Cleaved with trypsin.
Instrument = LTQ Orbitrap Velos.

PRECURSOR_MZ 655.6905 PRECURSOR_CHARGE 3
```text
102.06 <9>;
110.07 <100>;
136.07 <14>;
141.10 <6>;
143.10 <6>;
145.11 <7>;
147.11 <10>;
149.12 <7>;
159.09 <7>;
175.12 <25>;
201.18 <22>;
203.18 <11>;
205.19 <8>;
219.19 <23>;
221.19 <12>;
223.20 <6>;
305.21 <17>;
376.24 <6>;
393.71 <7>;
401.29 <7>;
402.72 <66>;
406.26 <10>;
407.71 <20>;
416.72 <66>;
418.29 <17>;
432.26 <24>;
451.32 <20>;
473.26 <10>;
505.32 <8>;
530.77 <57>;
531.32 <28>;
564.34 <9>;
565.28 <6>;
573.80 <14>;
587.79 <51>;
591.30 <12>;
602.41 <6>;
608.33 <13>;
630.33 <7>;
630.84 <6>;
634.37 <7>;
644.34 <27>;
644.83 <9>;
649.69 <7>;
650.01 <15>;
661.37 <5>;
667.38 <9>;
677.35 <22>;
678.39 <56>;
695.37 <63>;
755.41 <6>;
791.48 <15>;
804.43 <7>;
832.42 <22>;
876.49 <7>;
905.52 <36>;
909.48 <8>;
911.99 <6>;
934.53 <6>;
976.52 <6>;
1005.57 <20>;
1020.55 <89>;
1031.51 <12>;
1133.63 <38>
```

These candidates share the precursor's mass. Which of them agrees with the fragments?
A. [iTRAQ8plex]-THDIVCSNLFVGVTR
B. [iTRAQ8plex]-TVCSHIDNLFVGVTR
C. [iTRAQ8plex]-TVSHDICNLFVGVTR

Answer B: [iTRAQ8plex]-TVCSHIDNLFVGVTR. Ion types: b and y; matched: 10 for A, 18 for B and 11 for C.

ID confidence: 99%
Marked peaks:
m/z 110.07: H immonium
m/z 175.12: y1
m/z 305.21: cleaved tag
m/z 406.26: b1
m/z 407.71: b5-18^2+
m/z 416.72: b5^2+
m/z 432.26: y4
m/z 473.26: b6^2+
m/z 505.32: b2
m/z 530.77: b7^2+
m/z 531.32: y5
m/z 587.79: b8^2+
m/z 608.33: b3
m/z 644.34: b9^2+
m/z 649.69: precursor-18^3+
m/z 650.01: precursor-17^3+
m/z 661.37: y6-17
m/z 667.38: a4
m/z 677.35: b4-18
m/z 678.39: y6
m/z 695.37: b4
m/z 791.48: y7
m/z 804.43: a5
m/z 832.42: b5
m/z 905.52: y8
m/z 1020.55: y9
m/z 1133.63: y10